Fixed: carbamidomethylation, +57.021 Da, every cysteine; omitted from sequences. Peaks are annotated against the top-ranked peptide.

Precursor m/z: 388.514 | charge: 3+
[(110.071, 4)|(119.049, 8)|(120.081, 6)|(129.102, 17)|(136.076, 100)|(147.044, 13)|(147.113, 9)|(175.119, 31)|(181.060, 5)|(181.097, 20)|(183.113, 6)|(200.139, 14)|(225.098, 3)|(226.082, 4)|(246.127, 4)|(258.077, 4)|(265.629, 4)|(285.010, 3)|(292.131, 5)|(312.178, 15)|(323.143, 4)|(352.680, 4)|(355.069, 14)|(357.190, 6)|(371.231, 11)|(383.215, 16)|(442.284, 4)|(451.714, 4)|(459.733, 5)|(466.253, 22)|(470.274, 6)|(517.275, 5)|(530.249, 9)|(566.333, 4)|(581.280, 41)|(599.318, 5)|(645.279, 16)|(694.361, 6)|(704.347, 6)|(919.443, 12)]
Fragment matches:
mz,ion
175.119,y1
312.178,y2
383.215,y3
530.249,y4
265.629,y4^2+
645.279,y5
323.143,y5^2+
292.131,b2
466.253,y4-CH4SO
581.280,y5-CH4SO
694.361,y6-CH4SO
110.071,imm. H
136.076,imm. Y
Assignment: YQNLDM[+15.9949]AHR (prob. 99%)
PTMs: oxidation on M6
Chemical formula: C48H74N16O16S
Share of listed intensity explained: 57%
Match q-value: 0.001
From protein: RNA-binding protein spenito (nito, Q7KMJ6)
Protein positions: 361-369

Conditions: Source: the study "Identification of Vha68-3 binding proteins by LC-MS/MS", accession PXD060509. The sample originates from Drosophila melanogaster. HA-tag immunoprecipitation from transfected S2 cells; SDS-PAGE, in-gel trypsin digestion, StageTip desalting; Easy-nLC 1200 C18 nanoLC, Orbitrap Fusion Lumos DDA with HCD; label-free quantification. Sample details: strain: S2 cell line; material: cells; extract: anti-HA immunoprecipitate, in-gel digest. Proteins were digested with trypsin. Mass spectrometer used: Orbitrap Fusion Lumos. The software merged each recognised isotope cluster into one peak at charge 1.